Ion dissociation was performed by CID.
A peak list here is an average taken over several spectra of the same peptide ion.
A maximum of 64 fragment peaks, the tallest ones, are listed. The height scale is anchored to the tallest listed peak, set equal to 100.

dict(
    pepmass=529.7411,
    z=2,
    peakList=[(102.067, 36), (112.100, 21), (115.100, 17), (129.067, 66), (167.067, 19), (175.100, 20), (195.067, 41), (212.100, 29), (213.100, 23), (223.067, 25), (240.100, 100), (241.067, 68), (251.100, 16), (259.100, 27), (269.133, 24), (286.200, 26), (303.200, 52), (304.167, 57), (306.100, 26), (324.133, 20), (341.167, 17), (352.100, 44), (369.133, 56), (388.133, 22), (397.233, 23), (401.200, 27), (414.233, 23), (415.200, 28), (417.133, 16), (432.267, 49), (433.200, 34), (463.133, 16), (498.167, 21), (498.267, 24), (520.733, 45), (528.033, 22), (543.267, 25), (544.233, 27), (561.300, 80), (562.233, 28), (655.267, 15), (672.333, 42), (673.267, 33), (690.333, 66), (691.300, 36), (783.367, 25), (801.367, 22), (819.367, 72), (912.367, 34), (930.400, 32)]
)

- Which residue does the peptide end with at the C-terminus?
  Lysine (K).

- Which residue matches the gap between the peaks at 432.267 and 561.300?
  Measured gap 129.033 versus residue mass 129.043: a match to glutamate (E).

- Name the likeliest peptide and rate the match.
  Q(pyro)QEEEERK (secure, 99%)

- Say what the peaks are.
  y2 +RK 303.200
y3 +E 432.267
y4 +E 561.300
y5 +E 690.333
y6 +E 819.367
b2 +Q(pyro)Q 240.100
b3 +E 369.133
b4 +E 498.167
b7 +EER 912.367
y3-H2O 414.233
y4-H2O 543.267
y5-H2O 672.333
y6-H2O 801.367
y6-H2O++ 401.200
y7-NH3 930.400
b2-NH3 223.067
b3-NH3 352.100
a2 212.100
precursor-H2O++ 520.733
internal EEE 388.133
internal EEER 544.233

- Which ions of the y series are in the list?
  y2, y3, y4, y5 and y6.

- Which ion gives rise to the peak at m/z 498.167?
  At m/z 498.167 the ion is b4, which denotes the first 4 residues (QQEE), charge 1+.

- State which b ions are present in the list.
  b2, b3, b4 and b7.

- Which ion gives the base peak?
  The ion b2 gives the peak at m/z 240.100; it corresponds to the first 2 residues (QQ), charge 1+.